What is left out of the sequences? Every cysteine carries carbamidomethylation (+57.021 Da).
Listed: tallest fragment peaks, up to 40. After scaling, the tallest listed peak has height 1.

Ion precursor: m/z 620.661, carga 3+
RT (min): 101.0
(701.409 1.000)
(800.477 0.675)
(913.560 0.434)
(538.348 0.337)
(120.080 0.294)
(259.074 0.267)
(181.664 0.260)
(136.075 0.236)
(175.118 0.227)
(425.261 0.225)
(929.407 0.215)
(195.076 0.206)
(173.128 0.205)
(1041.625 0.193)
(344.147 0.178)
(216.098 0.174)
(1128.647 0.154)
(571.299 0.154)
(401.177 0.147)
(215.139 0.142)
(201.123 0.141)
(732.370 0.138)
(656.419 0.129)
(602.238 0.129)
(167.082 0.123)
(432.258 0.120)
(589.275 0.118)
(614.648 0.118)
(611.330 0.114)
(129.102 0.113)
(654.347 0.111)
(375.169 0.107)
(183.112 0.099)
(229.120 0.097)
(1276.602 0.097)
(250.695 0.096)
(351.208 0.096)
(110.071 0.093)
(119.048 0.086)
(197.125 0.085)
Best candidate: QM(+15.99)IDDISQLVYLHLR, probability 0.99
PTMs: oxidation on M2
Molecular formula: C82H134N22O25S
Cleavages seen: 8 of 14
Source protein: Probable poly(A) polymerase PcnA (Polynucleotide adenylyltransferase) (NTP polymerase) (RNA adenylating enzyme) (Poly(A) polymerase) (pcnA, L7N672)
Position in protein: 339-353
Stretches of unproven order: Q1-I6, H13-L14
Interpreted peaks: 701.409: y5+, 800.477: y6+, 913.560: y7+, 538.348: y4+, 259.074: b2-NH3+, 136.075: Imm-Y, 175.118: y1+, 425.261: y3+, 929.407: b8-H2O+, 173.128: IS-CO internal, 1041.625: y8+, 344.147: IDD internal, 216.098: SQ internal, 1128.647: y9+, 201.123: IS internal, 183.112: IS-H2O internal, 229.120: ID internal, 351.208: y5++, 110.071: Imm-H

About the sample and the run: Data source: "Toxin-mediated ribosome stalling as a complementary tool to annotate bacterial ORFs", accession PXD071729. Origin (species): Mycobacterium tuberculosis H37Rv. Proteins were digested with trypsin. Acquisition instrument: Orbitrap Eclipse.